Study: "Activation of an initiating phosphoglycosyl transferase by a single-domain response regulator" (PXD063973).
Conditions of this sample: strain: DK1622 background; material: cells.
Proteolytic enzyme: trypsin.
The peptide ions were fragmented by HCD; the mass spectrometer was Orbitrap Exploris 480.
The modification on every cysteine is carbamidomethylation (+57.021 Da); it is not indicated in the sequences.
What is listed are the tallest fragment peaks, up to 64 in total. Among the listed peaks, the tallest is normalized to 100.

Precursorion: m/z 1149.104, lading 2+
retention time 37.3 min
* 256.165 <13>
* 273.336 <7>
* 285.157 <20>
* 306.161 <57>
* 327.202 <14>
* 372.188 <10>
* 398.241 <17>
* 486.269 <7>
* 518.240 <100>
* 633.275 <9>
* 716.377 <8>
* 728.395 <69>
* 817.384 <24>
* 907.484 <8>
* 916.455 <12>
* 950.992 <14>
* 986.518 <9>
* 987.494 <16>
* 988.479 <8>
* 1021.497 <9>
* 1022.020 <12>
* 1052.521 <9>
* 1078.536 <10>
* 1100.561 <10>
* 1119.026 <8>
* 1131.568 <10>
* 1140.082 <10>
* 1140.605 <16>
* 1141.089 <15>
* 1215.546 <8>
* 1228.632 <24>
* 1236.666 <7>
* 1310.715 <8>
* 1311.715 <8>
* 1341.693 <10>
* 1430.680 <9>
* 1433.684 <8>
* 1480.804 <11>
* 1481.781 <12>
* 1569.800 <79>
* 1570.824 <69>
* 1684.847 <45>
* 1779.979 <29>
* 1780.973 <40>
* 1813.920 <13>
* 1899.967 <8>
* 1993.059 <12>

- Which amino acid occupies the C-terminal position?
  Arginine, i.e. R.

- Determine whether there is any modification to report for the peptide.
  Nope.

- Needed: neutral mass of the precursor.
  The m/z less the proton mass (1.00728), all multiplied by 2, is 2296.193 Da.

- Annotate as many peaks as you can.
    306.161 y2
  518.240 y4
  633.275 y5
  817.384 y7
  916.455 y8
  987.494 y9
  1100.561 y10
  1228.632 y11
  1341.693 y12
  1569.800 y14
  1684.847 y15
  1899.967 y17
  256.165 b3
  327.202 b4
  398.241 b5
  728.395 b8
  1310.715 b13
  1480.804 b15
  1779.979 b18
  1140.082 precursor-18^2
  1140.605 precursor-17^2
  1311.715 b13+i
  1780.973 b18+i

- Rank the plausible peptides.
  AAIAASKDPMIQLAVALDPDMR
Conf.: confident

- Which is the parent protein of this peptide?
  Dipeptidyl-peptidase (MXAN_3774, Q1D5W7), residues 507 to 528.

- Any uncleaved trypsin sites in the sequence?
  No cut occurred after K7, so the count is 1.

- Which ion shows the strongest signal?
  m/z 518.240 is labelled y4, which refers to the last 4 residues (PDMR), charge 1+.

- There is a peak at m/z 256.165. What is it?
  Peak at m/z 256.165, assigned b3: the first 3 residues (AAI), charge 1+.